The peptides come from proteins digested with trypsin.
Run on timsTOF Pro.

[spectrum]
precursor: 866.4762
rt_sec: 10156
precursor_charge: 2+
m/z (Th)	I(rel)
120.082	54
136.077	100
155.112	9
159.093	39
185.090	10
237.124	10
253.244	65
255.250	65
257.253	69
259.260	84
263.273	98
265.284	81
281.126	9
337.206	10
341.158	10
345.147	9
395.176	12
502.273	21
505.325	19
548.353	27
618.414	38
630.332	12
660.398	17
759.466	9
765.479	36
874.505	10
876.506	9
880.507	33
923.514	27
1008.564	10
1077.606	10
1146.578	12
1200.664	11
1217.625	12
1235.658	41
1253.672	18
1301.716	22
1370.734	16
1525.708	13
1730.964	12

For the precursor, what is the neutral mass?
1730.938 Da, where the mass equals 2 times (m/z − 1.00728).

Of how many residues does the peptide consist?
Residues: 13.

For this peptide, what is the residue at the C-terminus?
Leucine or isoleucine, L/I.

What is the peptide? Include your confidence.
(tmtpro)-SLIFDQSGTYLAL - very high, 99%

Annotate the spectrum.
120.082 (F immonium); 136.077 (Y immonium); 505.325 (b2); 618.414 (b3); 765.479 (b4); 880.507 (b5); 1008.564 (b6); 1235.658 (b9-18); 1253.672 (b9)

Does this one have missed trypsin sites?
No site was missed.

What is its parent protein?
Pre-mRNA-processing factor 19 (Prpf19, A0A9J7JIS8), residues 459 to 471; the same sequence is also encoded elsewhere (other genes: 1).

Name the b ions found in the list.
b2, b3, b4, b5, b6 and b9.

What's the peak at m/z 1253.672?
At m/z 1253.672: b9, corresponding to the first 9 residues (SLIFDQSGT), charge 1+.